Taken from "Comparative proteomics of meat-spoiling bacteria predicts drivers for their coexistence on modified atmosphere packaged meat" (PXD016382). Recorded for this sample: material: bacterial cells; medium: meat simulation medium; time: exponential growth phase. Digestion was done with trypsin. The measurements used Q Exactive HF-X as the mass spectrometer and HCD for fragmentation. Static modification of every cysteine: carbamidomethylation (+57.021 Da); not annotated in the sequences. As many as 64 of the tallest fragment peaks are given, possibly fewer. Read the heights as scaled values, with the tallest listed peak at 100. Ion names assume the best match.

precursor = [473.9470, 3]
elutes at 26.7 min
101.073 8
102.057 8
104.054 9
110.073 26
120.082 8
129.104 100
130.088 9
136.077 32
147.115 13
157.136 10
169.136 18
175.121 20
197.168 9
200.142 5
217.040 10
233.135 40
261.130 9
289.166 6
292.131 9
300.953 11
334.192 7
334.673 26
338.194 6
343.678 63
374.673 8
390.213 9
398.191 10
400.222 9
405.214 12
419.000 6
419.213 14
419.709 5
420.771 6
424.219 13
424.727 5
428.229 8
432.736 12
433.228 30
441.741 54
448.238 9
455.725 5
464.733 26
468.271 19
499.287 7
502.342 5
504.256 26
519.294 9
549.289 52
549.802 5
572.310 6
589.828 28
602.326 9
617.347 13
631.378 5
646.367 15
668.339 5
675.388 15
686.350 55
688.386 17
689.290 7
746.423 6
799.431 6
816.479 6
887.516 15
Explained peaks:
- 101.07: imm(Q)
- 136.08: imm(Y)
- 175.12: y1
- 289.17: y3
- 390.21: y4
- 400.22: y8-NH3^2
- 468.27: parent-NH3^3
- 499.29: y10-H2O^2
- 504.26: y5
- 589.83: y11^2
- 617.35: y6
- 646.37: y12^2
- 688.39: y7
- 816.48: y8
- 887.52: y9
Peptide call: KLYQAKAINTGGR
Confidence in the match: 99%
Modifications: none; Chemical formula: C62H106N20O18; Calculated monoisotopic mass: 1418.7994 Da; Precursor error: +13.9 ppm; Intensity explained: 22%; Bonds covered: 10 of 12
Another precursor seems to contribute: M[+15.9949]LHTCIR (2+), giving b2 261.13, b3 398.19, y3 448.24, y4 549.29, y5 686.35, y6 799.43